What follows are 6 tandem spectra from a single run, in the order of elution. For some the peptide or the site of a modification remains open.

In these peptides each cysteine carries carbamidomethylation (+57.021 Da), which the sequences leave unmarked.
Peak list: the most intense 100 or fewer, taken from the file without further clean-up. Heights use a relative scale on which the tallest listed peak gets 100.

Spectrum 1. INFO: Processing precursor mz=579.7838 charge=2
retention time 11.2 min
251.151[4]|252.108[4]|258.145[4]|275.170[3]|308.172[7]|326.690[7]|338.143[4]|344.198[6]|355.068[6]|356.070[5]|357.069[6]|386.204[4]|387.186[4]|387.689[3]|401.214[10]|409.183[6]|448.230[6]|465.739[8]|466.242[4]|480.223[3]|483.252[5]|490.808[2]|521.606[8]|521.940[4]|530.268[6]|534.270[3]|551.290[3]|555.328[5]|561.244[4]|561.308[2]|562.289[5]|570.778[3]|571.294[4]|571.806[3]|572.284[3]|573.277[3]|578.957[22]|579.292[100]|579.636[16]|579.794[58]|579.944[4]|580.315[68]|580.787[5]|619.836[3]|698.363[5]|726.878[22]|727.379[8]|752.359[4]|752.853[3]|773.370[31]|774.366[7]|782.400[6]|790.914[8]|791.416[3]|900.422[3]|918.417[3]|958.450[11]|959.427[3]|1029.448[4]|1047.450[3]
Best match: SLGQPEAAEEK
P(correct): 0.90
Matched peaks: b3 = 258.145; b4 = 386.204; y7(2+) = 387.186; y7(2+) isotope = 387.689; b5 = 483.252; prec-H2O(2+) = 570.778; y7 = 773.370; y9 = 958.450

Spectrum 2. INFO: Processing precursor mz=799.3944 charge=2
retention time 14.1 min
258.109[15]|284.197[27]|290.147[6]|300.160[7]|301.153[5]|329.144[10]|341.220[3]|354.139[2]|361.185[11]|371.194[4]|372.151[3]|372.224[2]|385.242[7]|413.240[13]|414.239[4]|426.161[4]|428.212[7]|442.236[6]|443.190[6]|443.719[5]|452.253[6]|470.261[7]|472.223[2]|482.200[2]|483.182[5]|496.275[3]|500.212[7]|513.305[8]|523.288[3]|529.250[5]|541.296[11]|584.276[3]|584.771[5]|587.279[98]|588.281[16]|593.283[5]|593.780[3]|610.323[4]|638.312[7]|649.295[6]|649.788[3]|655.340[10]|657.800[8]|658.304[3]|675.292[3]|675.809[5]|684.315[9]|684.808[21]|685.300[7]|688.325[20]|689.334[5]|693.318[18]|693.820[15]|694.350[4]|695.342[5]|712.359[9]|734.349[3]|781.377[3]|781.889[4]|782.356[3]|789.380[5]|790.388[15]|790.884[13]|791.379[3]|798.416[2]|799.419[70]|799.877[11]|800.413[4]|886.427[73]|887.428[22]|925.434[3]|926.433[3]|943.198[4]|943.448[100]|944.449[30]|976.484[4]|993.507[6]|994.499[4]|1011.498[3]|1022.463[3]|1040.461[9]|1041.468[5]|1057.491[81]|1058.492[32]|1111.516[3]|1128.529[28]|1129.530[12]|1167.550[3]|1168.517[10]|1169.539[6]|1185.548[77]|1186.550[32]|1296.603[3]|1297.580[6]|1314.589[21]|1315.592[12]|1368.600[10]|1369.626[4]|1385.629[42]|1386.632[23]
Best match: LVAEGANGPTTPEADR
P(correct): 0.99
Matched peaks: internal AEG = 258.109; b3 = 284.197; y2 = 290.147; internal AEGA = 329.144; y3 = 361.185; internal EGAN = 372.151; a4 = 385.242; b4 = 413.240; y8(2+) = 443.719; b5-H2O = 452.253; b5 = 470.261; y9(2+) = 472.223; a6 = 513.305; b6-H2O = 523.288; y10(2+) = 529.250; b6 = 541.296; y12-H2O(2+) = 584.276; y5 = 587.279; y5 isotope = 588.281; y12(2+) = 593.283; y12(2+) isotope = 593.780; b7-NH3 = 638.312; b7 = 655.340; y13(2+) = 657.800; y13(2+) isotope = 658.304; y14-H2O(2+) = 684.315; y14-NH3(2+) = 684.808; y6 = 688.325; y6 isotope = 689.334; y14(2+) = 693.318; y14(2+) isotope = 693.820; b8-H2O = 694.350; b8-NH3 = 695.342; b8 = 712.359; y7 = 789.380; prec-H2O(2+) = 790.388; prec-H2O(2+) isotope = 790.884; prec-H2O(2+) 2nd isotope = 791.379; y8 = 886.427; y8 isotope = 887.428; y9-H2O = 925.434; y9-H2O isotope = 926.433; y9 = 943.448; y9 isotope = 944.449; b11-H2O = 993.507; y10-NH3 = 1040.461; y10-NH3 isotope = 1041.468; y10 = 1057.491; y10 isotope = 1058.492; y11 = 1128.529; y11 isotope = 1129.530; y12-NH3 = 1168.517; y12 = 1185.548; y12 isotope = 1186.550; y13 = 1314.589; y13 isotope = 1315.592; y14-NH3 = 1368.600; y14 = 1385.629; y14 isotope = 1386.632

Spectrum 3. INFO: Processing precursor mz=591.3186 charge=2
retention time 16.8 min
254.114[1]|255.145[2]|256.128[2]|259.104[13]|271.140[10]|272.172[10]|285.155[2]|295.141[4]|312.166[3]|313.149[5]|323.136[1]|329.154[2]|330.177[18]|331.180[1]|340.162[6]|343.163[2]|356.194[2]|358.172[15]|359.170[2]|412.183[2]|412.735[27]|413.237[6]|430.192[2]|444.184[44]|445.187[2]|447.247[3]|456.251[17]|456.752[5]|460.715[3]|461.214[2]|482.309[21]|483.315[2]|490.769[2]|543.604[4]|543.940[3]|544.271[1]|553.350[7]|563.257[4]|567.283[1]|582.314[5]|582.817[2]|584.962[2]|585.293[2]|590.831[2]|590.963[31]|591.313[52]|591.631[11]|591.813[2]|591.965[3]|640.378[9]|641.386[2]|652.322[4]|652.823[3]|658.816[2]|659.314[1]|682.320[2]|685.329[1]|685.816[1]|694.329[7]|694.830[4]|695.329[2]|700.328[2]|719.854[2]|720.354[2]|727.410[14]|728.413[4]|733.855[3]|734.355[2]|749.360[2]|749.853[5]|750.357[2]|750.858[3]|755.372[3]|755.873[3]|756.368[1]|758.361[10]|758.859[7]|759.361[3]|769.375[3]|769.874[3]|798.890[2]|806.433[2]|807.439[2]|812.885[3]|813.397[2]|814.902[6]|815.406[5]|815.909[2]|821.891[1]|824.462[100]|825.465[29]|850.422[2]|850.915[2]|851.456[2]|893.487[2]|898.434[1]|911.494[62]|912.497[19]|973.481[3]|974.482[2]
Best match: GGGVSPSSAPIPR
P(correct): 0.99
Matched peaks: y2-NH3 = 255.145; internal SAP = 256.128; b4 = 271.140; y2 = 272.172; a5 = 330.177; a5 isotope = 331.180; b5-H2O = 340.162; internal PSSA = 343.163; b5 = 358.172; y8(2+) = 412.735; y8(2+) isotope = 413.237; y9-H2O(2+) = 447.247; y9(2+) = 456.251; y9(2+) isotope = 456.752; y4 = 482.309; y4 isotope = 483.315; y5 = 553.350; prec-H2O(2+) = 582.314; prec-H2O(2+) isotope = 582.817; prec(2+) = 591.313; prec(2+) isotope = 591.813; y6 = 640.378; y6 isotope = 641.386; b9-H2O = 682.320; b9 = 700.328; y7 = 727.410; y7 isotope = 728.413; y8 = 824.462; y8 isotope = 825.465; y9-H2O = 893.487; y9 = 911.494; y9 isotope = 912.497

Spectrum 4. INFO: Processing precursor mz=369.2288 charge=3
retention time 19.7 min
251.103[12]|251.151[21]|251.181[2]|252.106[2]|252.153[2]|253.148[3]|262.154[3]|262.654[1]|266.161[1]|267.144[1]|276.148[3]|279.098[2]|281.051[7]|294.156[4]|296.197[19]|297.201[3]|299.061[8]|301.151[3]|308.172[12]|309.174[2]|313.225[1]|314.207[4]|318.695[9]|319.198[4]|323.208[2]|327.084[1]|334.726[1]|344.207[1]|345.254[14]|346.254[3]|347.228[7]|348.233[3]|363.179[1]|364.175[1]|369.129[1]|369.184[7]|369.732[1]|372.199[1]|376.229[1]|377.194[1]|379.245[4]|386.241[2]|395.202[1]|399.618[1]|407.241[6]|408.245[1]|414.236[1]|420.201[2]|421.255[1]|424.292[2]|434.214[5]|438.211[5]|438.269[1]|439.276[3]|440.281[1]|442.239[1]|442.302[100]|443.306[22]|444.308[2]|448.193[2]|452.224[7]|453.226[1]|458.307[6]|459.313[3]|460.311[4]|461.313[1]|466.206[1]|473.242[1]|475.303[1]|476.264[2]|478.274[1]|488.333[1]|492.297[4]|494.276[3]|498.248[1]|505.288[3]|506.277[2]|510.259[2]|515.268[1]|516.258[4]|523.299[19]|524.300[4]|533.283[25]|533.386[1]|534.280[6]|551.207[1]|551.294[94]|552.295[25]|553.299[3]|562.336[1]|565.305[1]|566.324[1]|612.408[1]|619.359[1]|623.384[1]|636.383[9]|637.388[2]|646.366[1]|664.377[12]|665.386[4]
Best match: LHGVSGIPVVK
P(correct): 0.50
Alternatives: IHGVSGIPVVK (0.50)
These differ only by I and L, which have the same mass.
Matched peaks (top candidate): b2 = 251.151; b2 isotope = 252.153; b6-H2O(2+) = 267.144; b6(2+) = 276.148; internal HGV = 294.156; internal PVV = 296.197; internal PVV isotope = 297.201; internal GVSG = 301.151; b3 = 308.172; b3 isotope = 309.174; a4 = 379.245; b4 = 407.241; b4 isotope = 408.245; y4-H2O = 424.292; y4 = 442.302; y4 isotope = 443.306; y4 2nd isotope = 444.308; b5-H2O = 476.264; b5 = 494.276; a6 = 523.299; a6 isotope = 524.300; b6-H2O = 533.283; b6 = 551.294; b6 isotope = 552.295; b6 2nd isotope = 553.299; y6 = 612.408; a7 = 636.383; a7 isotope = 637.388; b7-H2O = 646.366; b7 = 664.377; b7 isotope = 665.386

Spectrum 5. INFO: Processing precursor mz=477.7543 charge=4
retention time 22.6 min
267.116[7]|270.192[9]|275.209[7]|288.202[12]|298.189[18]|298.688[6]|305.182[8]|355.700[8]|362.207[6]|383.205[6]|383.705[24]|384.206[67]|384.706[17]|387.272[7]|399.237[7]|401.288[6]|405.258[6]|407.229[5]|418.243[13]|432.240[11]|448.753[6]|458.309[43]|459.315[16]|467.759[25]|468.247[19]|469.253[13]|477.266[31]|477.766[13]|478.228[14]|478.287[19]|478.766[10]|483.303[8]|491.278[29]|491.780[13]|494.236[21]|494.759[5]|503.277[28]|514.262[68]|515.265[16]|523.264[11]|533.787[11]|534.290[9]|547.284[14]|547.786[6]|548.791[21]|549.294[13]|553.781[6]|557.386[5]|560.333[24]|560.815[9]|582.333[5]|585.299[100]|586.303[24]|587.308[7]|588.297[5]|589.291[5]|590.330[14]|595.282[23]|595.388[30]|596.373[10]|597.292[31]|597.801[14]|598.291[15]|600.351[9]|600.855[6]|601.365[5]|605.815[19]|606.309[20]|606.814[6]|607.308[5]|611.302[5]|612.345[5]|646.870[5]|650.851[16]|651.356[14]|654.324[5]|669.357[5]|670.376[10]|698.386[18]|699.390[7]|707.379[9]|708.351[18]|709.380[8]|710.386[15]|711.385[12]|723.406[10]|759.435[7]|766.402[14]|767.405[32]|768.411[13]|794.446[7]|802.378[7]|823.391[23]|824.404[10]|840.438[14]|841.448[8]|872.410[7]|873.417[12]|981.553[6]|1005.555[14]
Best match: RLEDALNDGDTIHAVIR
P(correct): 0.99
Matched peaks: b2 = 270.192; y2 = 288.202; y5(2+) = 298.189; y5(2+) isotope = 298.688; y3 = 387.272; b3 = 399.237; y7(2+) = 405.258; y4 = 458.309; y4 isotope = 459.315; y9(2+) = 491.278; y9(2+) isotope = 491.780; b4 = 514.262; b4 isotope = 515.265; y10(2+) = 548.791; y10(2+) isotope = 549.294; b5 = 585.299; b5 isotope = 586.303; b5 2nd isotope = 587.308; y11-NH3(2+) = 597.292; y11(2+) = 605.815; b6 = 698.386; b6 isotope = 699.390; b15-NH3(2+) = 802.378; y9 = 981.553

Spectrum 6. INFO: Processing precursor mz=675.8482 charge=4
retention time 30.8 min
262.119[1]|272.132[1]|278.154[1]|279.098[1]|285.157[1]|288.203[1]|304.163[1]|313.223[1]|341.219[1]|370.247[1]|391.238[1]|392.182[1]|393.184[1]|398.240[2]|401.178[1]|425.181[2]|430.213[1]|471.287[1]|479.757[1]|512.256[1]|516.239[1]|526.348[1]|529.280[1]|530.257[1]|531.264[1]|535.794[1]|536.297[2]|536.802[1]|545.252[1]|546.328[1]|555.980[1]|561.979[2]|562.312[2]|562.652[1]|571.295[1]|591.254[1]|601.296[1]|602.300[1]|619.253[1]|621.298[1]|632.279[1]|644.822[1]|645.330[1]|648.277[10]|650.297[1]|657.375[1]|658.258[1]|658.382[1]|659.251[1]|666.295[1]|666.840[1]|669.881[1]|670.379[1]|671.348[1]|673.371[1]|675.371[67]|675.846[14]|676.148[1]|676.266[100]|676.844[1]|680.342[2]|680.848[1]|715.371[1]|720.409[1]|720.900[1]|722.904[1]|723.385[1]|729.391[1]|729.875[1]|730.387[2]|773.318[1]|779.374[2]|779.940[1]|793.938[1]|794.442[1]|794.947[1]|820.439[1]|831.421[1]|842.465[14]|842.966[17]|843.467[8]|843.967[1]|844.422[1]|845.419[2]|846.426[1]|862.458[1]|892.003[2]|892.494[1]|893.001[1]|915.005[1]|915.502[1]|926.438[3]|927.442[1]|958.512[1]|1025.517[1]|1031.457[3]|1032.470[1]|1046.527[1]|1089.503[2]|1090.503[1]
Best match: MHCSISGVGDVLVKTEQEAIEAAKK
P(correct): 0.90
Matched peaks: y5 = 546.328; prec-H2O(4+) = 671.348; y12(2+) = 673.371; y13(2+) = 722.904; b7 = 773.318; y8-NH3 = 842.465; y8-NH3 isotope = 843.467; y17(2+) = 915.005; y17(2+) isotope = 915.502
Probable co-eluting peptide: NFYFLEM(+15.99)NTR/2 at m/z 675.81, with b2 = 262.119; b3 = 425.181; y5 = 666.295; y6 = 779.374; y8 = 1089.503

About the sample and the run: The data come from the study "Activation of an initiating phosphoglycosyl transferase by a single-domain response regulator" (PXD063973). The sample derives from Myxococcus xanthus DK 1622. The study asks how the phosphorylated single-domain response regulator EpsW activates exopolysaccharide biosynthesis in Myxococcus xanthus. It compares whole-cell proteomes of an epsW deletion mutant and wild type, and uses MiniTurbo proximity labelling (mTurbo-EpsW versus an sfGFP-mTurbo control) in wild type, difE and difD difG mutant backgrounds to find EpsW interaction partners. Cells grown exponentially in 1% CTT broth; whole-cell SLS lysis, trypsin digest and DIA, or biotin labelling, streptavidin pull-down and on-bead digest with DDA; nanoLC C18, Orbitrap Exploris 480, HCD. Recorded for this sample: strain: DK1622 background; material: cells. Digestion protease: trypsin. The instrument in this experiment was Orbitrap Exploris 480; ions were fragmented by HCD.